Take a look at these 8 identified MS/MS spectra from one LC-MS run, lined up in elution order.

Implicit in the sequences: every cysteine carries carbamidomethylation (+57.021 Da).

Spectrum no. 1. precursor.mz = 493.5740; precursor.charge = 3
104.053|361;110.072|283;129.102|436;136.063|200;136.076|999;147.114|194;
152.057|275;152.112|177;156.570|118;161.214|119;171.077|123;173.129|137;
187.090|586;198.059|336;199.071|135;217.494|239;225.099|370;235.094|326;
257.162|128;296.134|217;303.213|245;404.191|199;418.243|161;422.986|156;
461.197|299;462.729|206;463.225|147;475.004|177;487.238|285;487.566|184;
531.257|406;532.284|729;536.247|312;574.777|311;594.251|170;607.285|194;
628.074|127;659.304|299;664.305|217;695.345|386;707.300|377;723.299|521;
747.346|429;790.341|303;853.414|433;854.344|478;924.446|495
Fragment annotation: y1 147.114, y2 303.213, y2(2+) 152.112, y3 418.243, y4 532.284, y5 695.345, y7 853.414, y8 924.446, y8(2+) 462.729, y9(2+) 531.257, y10(2+) 574.777, y1-18 129.102, b2-18 199.071, b5-18 536.247, b6-18 607.285, b7-18 664.305, precursor-18(3+) 487.238, precursor-17(3+) 487.566, internal SH 225.099, internal SHA 296.134, imm H 110.072, imm Y 136.076
First choice: ESLSHAGTYNDRK selected as M+1
Estimated confidence: firm
Runners-up: none in contention
PTMs: none | Chemical formula: C61H96N20O23 | Calculated mass: 1476.6957 Da | Bond coverage: 9 of 12 | Protein match: CTP synthase (pyrG, D8DWZ2)

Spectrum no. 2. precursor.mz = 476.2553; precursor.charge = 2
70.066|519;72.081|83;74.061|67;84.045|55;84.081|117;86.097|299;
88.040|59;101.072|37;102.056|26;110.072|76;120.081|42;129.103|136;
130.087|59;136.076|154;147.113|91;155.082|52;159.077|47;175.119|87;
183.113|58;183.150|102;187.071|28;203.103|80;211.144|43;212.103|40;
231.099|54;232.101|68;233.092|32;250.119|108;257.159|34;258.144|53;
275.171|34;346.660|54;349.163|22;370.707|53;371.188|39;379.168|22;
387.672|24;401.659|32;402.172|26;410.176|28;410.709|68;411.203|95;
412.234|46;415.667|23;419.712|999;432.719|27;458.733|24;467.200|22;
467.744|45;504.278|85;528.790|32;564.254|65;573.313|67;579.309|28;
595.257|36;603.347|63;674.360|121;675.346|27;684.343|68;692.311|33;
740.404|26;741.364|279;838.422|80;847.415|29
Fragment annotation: y1 147.113, y2 275.171, y3 412.234, y6 684.343, y7 741.364, y7(2+) 371.188, y8 838.422, y8(2+) 419.712, b2 211.144, y1-18 129.103, y1-17 130.087, y2-18 257.159, y2-17 258.144, y8-18(2+) 410.709, y8-17(2+) 411.203, a2 183.150, precursor-17(2+) 467.744, internal PG 155.082, internal PGG 212.103, internal GSQH 410.176, internal PGGSQH 564.254, imm P 70.066, imm Q-17 84.045, imm K-17 84.081, imm L/I 86.097, imm Q 101.072, imm H 110.072
First choice: LPGGSQHQK
Estimated confidence: firm
Runners-up: none in contention
PTMs: none | Chemical formula: C40H66N14O13 | Calculated mass: 950.4934 Da | Bond coverage: 6 of 8 | Protein match: Mannan endo-1,4-beta-mannosidase (PBR_0356, D8DY07) | Peptide ends: one end was not made by the enzyme

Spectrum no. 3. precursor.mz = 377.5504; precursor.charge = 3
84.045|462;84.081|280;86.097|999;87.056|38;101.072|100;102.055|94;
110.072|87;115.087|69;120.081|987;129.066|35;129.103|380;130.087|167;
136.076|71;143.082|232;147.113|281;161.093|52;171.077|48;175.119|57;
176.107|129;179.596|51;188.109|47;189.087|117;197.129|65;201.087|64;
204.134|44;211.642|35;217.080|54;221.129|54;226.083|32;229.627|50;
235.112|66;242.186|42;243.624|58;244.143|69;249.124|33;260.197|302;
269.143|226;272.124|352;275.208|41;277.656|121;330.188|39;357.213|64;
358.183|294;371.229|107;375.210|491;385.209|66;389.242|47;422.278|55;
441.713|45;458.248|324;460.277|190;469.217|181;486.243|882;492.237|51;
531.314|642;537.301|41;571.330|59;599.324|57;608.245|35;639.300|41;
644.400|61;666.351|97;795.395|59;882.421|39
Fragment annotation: y1 147.113, y2 260.197, y3 389.242, y4 460.277, y5 531.314, y6 644.400, b2 244.143, b3 358.183, b3(2+) 179.596, b4 486.243, b4(2+) 243.624, b5 599.324, y1-18 129.103, y1-17 130.087, y2-18 242.186, y3-18 371.229, b4-17 469.217, b4-17(2+) 235.112, a3 330.188, a4 458.248, a5 571.330, internal AA-28 115.087, internal AA 143.082, internal AE 201.087, internal AAE 272.124, internal IAAE 385.209, imm E-18 84.045, imm K-17 84.081, imm L/I 86.097, imm N 87.056, imm Q 101.072, imm E 102.055
First choice: RSNQIAAEIK selected as M+1
Estimated confidence: firm
Runners-up: none in contention
PTMs: none | Chemical formula: C47H84N16O16 | Calculated mass: 1128.6251 Da | Bond coverage: 8 of 9 | Protein match: Uncharacterized protein (PBR_0162, D8DYA9)

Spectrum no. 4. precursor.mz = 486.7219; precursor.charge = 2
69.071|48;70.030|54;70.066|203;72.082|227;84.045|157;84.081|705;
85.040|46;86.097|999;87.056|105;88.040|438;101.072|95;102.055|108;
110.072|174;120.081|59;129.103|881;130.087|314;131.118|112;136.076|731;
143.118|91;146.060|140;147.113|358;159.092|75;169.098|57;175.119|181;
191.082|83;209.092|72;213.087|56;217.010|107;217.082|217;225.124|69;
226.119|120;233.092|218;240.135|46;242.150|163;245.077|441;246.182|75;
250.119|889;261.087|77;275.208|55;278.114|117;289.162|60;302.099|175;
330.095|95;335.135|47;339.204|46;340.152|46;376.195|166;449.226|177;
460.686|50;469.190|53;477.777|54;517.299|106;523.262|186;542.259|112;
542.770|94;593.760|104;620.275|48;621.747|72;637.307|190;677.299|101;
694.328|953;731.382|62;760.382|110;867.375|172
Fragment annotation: y1 175.119, y2 289.162, y3 376.195, y4 523.262, y5 637.307, y6 694.328, b2 278.114, b3 335.135, y5-17 620.275, y6-17 677.299, b2-17 261.087, a1 87.056, a2 250.119, imm F 120.081, imm Y 136.076
First choice: NYGNFSNR selected as M+1
Estimated confidence: firm
Runners-up: none in contention
PTMs: none | Chemical formula: C41H58N14O14 | Calculated mass: 970.4257 Da | Bond coverage: 6 of 7 | Protein match: Uncharacterized protein (PBR_1855, D8DUV2)

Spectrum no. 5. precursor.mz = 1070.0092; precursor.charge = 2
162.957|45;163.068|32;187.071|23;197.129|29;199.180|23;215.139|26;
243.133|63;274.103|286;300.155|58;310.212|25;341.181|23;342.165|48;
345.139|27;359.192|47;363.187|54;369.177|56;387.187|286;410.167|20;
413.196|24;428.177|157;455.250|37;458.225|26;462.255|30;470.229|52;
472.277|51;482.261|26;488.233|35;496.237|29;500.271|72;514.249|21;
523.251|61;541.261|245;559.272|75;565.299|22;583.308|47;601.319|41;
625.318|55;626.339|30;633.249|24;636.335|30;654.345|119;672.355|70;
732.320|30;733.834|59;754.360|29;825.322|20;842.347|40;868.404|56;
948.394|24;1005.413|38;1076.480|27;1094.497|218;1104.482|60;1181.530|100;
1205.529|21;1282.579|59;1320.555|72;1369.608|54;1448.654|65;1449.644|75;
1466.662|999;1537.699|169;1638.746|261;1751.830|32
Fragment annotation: y3 363.187, y4 462.255, y5 625.318, y6 754.360, y7 868.404, y9 1094.497, y10 1181.530, y11 1282.579, y12 1369.608, y13 1466.662, y13(2+) 733.834, y14 1537.699, y15 1638.746, y16 1751.830, b3 274.103, b4 387.187, b5 500.271, b6 601.319, b7 672.355, y9-18 1076.480, y13-18 1448.654, y13-17 1449.644, b4-18 369.177, b5-18 482.261, b6-18 583.308, b7-18 654.345, a4 359.192, a5 472.277, internal GE 187.071, internal IT-18 197.129, internal IT 215.139, internal EL 243.133, internal GEL 300.155, internal SPEN 428.177, internal PENEY 633.249, internal PENEYV 732.320
First choice: SGELITAPSTSPENEYVTDK selected as M+1
Estimated confidence: firm
Runners-up: none in contention
PTMs: none | Chemical formula: C91H144N22O37 | Calculated mass: 2137.0063 Da | Bond coverage: 14 of 19 | Protein match: Alpha-L-fucosidase 2 (PBR_0490, D8DSZ6)

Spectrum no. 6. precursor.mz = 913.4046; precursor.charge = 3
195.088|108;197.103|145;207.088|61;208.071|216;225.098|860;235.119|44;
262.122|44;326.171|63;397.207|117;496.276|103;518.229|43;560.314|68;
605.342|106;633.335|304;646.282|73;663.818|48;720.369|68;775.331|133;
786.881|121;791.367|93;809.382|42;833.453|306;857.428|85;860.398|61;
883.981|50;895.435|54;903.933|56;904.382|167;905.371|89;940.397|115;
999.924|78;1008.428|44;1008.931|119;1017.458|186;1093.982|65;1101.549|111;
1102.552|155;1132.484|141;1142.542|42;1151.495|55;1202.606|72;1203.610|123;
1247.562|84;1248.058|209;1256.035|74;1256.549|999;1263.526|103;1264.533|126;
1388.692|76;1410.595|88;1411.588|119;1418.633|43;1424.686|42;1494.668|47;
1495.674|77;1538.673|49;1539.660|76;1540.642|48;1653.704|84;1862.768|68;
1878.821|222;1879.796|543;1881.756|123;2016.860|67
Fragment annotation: y4 518.229, y5 646.282, y6 775.331, y7 904.382, y8 1017.458, y9 1132.484, y10 1263.526, y11 1410.595, y13 1538.673, y14 1653.704, y16 1879.796, y16(2+) 940.397, y17 2016.860, y17(2+) 1008.931, y19(2+) 1093.982, y20(2+) 1151.495, y22(2+) 1256.549, b2 225.098, b7 720.369, b8 857.428, b13(2+) 663.818, y16-17 1862.768, y17-18(2+) 999.924, y22-18(2+) 1247.562, y22-17(2+) 1248.058, b2-18 207.088, a2 197.103, internal HP 235.119, internal PLD 326.171, internal PLDA 397.207, internal PLDAV 496.276, internal PLDAVH 633.335, y10 isotope 1264.533, y11 isotope 1411.588
First choice: SHPLDAVHPEN(deam)GAFMDLEEQNNDR selected as M+2
Estimated confidence: good
Runners-up: none in contention
PTMs: deamidation on N11 | Chemical formula: C114H170N34O43S | Calculated mass: 2735.1882 Da | Bond coverage: 15 of 23 | Protein match: Endopeptidase PepO (pepO, D8DW82)

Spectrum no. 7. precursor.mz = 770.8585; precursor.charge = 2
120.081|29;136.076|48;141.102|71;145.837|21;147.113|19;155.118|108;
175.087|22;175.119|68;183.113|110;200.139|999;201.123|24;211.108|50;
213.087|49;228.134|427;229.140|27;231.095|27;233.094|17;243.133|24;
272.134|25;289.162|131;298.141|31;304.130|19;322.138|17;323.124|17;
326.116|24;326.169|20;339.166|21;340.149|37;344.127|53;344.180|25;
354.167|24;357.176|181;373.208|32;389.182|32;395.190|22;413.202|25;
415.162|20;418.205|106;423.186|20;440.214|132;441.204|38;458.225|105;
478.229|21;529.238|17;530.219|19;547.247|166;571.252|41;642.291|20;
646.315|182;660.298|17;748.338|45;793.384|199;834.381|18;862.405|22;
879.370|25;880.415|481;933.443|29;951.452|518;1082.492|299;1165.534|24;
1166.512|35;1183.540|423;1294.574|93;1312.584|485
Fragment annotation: y1 175.119, y2 289.162, y3 418.205, y4 547.247, y5 646.315, y6 793.384, y7 880.415, y8 951.452, y9 1082.492, y10 1183.540, y11 1312.584, b2 228.134, b3 357.176, b4 458.225, b6 660.298, y2-17 272.134, y4-18 529.238, y4-17 530.219, y7-18 862.405, y8-18 933.443, y10-18 1165.534, y10-17 1166.512, y11-18 1294.574, b2-17 211.108, b3-18 339.166, b3-17 340.149, b4-18 440.214, b5-18 571.252, b6-18 642.291, a2 200.139, internal ET-18 213.087, internal ET 231.095, internal TM 233.094, internal IE 243.133, internal TMA 304.130, internal IET-18 326.169, internal IET 344.180, imm F 120.081
First choice: NIETMASFVEENR selected as M+1
Estimated confidence: firm
Runners-up: none in contention
PTMs: none | Chemical formula: C64H102N18O24S | Calculated mass: 1538.7035 Da | Bond coverage: 11 of 12 | Protein match: Acyl-carrier protein (PBR_1390, D8DVV5)

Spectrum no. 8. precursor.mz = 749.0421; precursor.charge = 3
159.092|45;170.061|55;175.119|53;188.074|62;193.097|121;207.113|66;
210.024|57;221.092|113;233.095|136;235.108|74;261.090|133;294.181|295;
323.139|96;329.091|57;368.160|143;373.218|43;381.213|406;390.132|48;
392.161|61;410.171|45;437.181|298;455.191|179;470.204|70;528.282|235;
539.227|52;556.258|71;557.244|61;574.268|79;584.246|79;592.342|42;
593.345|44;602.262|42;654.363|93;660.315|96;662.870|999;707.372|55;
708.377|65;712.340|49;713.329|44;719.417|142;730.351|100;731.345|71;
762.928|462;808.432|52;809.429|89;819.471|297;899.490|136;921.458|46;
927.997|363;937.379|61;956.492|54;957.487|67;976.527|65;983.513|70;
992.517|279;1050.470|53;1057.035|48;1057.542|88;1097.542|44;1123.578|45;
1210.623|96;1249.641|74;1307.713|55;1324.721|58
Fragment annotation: y1 175.119, y3 373.218, y12 1324.721, y12(2+) 662.870, y13(2+) 719.417, y14(2+) 762.928, y15(2+) 819.471, y16(2+) 899.490, y17(2+) 927.997, y18(2+) 992.517, y19(2+) 1057.035, b2 261.090, b3 390.132, y12-17 1307.713, y12-17(2+) 654.363, y18-18(2+) 983.513, a2 233.095, y19(2+) isotope 1057.542
First choice: MEEGCLSIPGLSENVVRPTR selected as M+1
Estimated confidence: firm
Runners-up: none in contention
PTMs: only the fixed ones | Chemical formula: C93H158N28O32S2 | Calculated mass: 2243.1038 Da | Bond coverage: 10 of 19 | Protein match: Peptide deformylase (def, D8DUP0)

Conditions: Sample from Segatella baroniae B14. Protein extraction, SDS-PAGE, in-gel tryptic digest, STAGE tips; nano-LC (C18, 110 min gradient) on Q Exactive HF-X, label-free quantification with MaxQuant. Sample details: strain: B14; material: cells; medium: M2-B. Enzyme used for proteolysis: trypsin. The data were collected using HCD fragmentation.